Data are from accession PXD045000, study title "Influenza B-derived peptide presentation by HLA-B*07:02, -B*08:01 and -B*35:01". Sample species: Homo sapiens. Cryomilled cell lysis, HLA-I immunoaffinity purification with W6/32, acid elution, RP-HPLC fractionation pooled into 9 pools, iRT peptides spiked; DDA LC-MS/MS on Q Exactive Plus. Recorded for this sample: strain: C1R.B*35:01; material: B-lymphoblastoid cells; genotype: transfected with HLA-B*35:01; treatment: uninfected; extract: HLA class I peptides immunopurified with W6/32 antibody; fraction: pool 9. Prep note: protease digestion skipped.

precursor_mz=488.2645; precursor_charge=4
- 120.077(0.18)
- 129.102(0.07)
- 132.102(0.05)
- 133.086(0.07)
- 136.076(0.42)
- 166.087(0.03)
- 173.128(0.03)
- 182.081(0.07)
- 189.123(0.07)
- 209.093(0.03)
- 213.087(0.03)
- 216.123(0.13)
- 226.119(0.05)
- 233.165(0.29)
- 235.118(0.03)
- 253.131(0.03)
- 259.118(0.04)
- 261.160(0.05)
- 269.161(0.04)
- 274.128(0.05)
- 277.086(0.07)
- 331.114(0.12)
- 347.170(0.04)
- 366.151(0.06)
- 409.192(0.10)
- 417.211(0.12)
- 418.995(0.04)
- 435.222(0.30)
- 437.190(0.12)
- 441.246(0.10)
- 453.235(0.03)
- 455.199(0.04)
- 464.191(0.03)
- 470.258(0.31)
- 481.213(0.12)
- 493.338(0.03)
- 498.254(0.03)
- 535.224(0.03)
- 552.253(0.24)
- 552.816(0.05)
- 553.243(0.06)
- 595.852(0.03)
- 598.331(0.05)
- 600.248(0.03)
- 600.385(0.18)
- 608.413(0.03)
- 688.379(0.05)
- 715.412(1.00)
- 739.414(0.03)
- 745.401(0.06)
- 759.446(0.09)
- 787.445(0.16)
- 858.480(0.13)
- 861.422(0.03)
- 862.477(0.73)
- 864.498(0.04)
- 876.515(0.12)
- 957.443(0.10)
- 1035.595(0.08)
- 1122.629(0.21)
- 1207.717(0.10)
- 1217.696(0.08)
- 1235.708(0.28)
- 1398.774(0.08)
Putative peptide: NKETLKHLASLYANNHP (prob. 0.90)
Mods: none | Calculated mass: 1949.0119 Da | Error: +8.7 ppm | Share of listed intensity explained: 31% | Protein: Carboxypeptidase D (CPD, O75976) | Taxon: Homo sapiens | Measured neutral mass: 1949.029 Da | Order taken from the database: N1-A9, H16-P17
Fragment annotation: 136.076 (Imm-Y) | 226.119 (b2-NH3+) | 235.118 (y2-H2O+) | 253.131 (y2+) | 366.151 (int. NNH) | 435.222 (int. ASLY) | 437.190 (int. ANNH) | 464.191 (y4-NH3+) | 481.213 (y4+) | 535.224 (y5-NH3+) | 552.253 (y5+) | 552.816 (b10-H2O++) | 1035.595 (b9+) | 1122.629 (b10+) | 1207.717 (a11+) | 1217.696 (b11-H2O+) | 1235.708 (b11+) | 1398.774 (b12+)